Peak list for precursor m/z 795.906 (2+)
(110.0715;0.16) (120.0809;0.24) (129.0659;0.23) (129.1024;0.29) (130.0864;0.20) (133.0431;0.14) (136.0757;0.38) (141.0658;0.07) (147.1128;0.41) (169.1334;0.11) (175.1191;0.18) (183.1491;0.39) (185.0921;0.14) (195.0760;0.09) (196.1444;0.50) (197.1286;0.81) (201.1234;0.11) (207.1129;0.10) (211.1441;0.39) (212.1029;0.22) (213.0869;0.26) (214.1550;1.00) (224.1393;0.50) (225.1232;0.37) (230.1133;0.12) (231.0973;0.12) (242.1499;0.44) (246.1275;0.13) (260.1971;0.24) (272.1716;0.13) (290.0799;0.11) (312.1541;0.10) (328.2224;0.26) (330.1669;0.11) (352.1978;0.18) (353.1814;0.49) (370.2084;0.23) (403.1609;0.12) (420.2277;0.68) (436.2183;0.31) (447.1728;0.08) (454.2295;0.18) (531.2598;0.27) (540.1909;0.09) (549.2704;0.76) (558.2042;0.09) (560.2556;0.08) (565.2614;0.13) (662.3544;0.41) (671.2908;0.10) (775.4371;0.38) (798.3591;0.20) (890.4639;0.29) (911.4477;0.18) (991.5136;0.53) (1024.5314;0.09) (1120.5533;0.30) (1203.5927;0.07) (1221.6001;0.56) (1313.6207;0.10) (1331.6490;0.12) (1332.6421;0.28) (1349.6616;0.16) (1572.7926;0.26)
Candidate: QLQTETDLIEC[+57.0215]LK (almost certain, 99%)
Explained intensity: 66% | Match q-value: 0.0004 | Organism: Spodoptera frugiperda
Annotation: y1-H2O (129.1024), y1-NH3 (130.0864), C(cam) immonium (133.0431), y1 (147.1128), internal QT-H2O (212.1029), internal TE-H2O (213.0869), a2 (214.1550), b2-H2O (224.1393), b2-NH3 (225.1232), internal QT (230.1133), internal TE (231.0973), b2 (242.1499), y2 (260.1971), internal EC[+57.0215] (290.0799), internal TDL-H2O (312.1541), internal TDL (330.1669), b3-H2O (352.1978), b3-NH3 (353.1814), b3 (370.2084), y3 (420.2277), internal TETD (447.1728), b4-NH3 (454.2295), y4-H2O (531.2598), y4 (549.2704), y5 (662.3544), y6 (775.4371), b7-H2O (798.3591), y7 (890.4639), b8-H2O (911.4477), y8 (991.5136), b9-H2O (1024.5314), y9 (1120.5533), y10-H2O (1203.5927), y10 (1221.6001), y11-H2O (1331.6490), y11-NH3 (1332.6421), y11 (1349.6616)

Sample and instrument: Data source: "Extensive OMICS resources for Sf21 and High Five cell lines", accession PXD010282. The study's record names Spodoptera frugiperda and Trichoplusia ni. Recorded for this sample: strain: Sf21; material: cells; extract: tryptic peptides, high pH reversed-phase prefractionated; method: MaxQuant Andromeda peak list, HCD FTMS. Digestion protease: trypsin. Fragment m/z values are singly charged equivalents where a charge could be assigned, and as recorded otherwise.